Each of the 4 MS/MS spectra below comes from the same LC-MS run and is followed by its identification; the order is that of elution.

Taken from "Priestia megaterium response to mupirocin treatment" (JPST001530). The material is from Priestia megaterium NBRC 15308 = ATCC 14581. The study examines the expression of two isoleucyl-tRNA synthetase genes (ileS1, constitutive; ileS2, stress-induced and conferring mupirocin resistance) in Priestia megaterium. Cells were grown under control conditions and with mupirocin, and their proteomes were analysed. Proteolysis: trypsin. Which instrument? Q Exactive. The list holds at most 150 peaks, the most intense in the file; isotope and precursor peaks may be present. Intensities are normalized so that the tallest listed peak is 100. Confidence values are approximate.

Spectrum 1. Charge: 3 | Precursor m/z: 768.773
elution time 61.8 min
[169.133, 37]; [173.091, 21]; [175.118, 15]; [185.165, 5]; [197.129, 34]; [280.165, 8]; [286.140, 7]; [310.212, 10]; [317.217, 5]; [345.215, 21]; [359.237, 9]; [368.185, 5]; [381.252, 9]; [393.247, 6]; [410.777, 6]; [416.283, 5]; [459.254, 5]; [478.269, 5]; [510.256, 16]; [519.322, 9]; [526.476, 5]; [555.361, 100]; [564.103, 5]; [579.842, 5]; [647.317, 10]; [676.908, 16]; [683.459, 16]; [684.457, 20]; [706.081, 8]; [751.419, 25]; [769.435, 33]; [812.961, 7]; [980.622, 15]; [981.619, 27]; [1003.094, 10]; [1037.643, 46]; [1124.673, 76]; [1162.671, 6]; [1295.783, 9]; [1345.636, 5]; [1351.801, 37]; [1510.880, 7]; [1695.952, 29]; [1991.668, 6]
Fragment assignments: 175.12: y1 | 359.24: y3 | 555.36: y5 | 683.46: y6 | 980.62: y9 | 1037.64: y10 | 519.32: y10²⁺ | 1124.67: y11 | 1351.80: y14 | 173.09: b2 | 169.13: int(PV-CO) | 197.13: int(PV) | 310.21: int(PVL)
Rank 1: TAQPVLANGTGGLSGPSIKPVAIR (fairly confident, 90%)

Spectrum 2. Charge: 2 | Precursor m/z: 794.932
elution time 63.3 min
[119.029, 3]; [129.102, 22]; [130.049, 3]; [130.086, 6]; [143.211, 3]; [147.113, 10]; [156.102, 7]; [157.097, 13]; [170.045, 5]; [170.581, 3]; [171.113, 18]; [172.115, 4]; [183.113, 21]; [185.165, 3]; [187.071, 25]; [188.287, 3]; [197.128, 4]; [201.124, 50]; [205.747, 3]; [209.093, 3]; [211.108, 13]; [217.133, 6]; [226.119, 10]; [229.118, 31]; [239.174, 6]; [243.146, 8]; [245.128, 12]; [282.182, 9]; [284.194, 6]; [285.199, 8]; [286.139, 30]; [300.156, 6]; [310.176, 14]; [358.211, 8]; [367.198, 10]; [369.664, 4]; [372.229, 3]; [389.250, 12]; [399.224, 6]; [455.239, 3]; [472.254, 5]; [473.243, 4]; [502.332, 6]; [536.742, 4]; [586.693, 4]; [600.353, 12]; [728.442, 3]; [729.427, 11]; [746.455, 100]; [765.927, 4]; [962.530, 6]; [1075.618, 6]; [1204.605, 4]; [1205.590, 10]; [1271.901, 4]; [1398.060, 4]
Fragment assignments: 147.11: y1 | 389.25: y3 | 502.33: y4 | 746.46: y6 | 962.53: y8 | 1075.62: y9 | 229.12: b2 | 129.10: y1-H2O | 130.09: y1-NH3 | 729.43: y6-NH3 | 211.11: b2-H2O | 310.18: b3-H2O | 367.20: b4-H2O | 201.12: a2 | 157.10: int(VG) | 187.07: int(GE) | 217.13: int(PF-CO) | 243.15: int(NK) | 245.13: int(PF) | 286.14: int(VGE) | 300.16: int(GEI) | 358.21: int(PFL) | 399.22: int(VGEI) | 472.25: int(PFLN) | 600.35: int(PFLNK)
Rank 1: EVVGEITDPFLNKK (confident, 99%)

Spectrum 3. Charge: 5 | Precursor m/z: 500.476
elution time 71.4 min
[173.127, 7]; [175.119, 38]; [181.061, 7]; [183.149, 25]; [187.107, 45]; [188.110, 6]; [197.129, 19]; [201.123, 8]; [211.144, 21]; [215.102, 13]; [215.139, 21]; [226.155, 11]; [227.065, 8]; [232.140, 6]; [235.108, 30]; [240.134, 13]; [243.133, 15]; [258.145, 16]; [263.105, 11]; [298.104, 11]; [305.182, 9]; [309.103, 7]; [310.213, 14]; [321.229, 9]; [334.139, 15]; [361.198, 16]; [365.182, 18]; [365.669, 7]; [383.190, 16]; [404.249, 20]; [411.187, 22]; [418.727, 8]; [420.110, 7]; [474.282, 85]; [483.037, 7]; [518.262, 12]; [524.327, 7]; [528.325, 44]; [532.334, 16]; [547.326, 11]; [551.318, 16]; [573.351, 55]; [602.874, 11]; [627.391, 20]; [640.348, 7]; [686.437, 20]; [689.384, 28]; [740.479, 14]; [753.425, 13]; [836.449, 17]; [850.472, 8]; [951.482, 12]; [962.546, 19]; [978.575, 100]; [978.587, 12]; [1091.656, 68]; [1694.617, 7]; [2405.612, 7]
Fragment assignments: 404.25: y3 | 689.38: y6 | 836.45: y7 | 418.73: y7²⁺ | 951.48: y8 | 226.16: b2 | 978.58: b9 | 1091.66: b10 | 602.87: b11²⁺ | 258.15: y2-H2O | 321.23: b3-H2O | 334.14: int(FDA)
Rank 1: KPITVRPGELLEDVDFDAVKEK (fairly confident, 90%)

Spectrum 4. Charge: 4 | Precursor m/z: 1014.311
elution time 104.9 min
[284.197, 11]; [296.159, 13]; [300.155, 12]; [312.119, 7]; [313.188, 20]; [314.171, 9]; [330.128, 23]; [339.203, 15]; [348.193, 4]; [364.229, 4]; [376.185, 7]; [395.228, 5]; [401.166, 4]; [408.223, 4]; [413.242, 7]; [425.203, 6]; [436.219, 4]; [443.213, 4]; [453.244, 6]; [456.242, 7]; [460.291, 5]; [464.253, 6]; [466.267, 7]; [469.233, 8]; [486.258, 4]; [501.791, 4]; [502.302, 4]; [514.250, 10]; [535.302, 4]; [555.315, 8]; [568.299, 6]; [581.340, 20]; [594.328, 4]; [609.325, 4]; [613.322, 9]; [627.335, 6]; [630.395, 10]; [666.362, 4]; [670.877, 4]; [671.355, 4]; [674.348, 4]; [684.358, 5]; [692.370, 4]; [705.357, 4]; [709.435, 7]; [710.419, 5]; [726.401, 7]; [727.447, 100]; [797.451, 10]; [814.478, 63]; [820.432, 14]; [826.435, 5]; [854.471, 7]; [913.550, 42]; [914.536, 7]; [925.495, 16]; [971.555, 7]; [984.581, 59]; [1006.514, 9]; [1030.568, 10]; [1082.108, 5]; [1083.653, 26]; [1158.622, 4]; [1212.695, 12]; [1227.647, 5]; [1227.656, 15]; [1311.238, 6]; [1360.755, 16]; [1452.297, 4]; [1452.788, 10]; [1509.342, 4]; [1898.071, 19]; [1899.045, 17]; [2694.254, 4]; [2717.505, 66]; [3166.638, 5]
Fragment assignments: 460.29: y4 | 630.40: y6 | 727.45: y7 | 364.23: y7²⁺ | 814.48: y8 | 913.55: y9 | 984.58: y10 | 1083.65: y11 | 1212.70: y12 | 1898.07: y18 | 1082.11: y20²⁺ | 2717.51: y26 | 1452.30: y28²⁺ | 284.20: b3 | 413.24: b4 | 613.32: b6 | 726.40: b7 | 854.47: b8 | 925.50: b9 | 710.42: y7-NH3 | 797.45: y8-NH3 | 395.23: b4-H2O | 296.16: int(LAE-H2O) | 300.16: int(LGE) | 312.12: int(AEE-H2O) | 313.19: int(ALQ) | 314.17: int(LAE) | 330.13: int(AEE) | 339.20: int(QPI) | 348.19: int(SIF) | 376.19: int(FEV) | 401.17: int(AEEA) | 443.21: int(LAEE) | 453.24: int(PGLAN) | 555.32: int(PTSAVV) | 581.34: int(PGLANK) | 1452.79: y28²⁺+i
Rank 1: VLAEEALQAILGEPTSAVVHQPIQSIFEVAVSPGLANKK (fairly confident, 90%)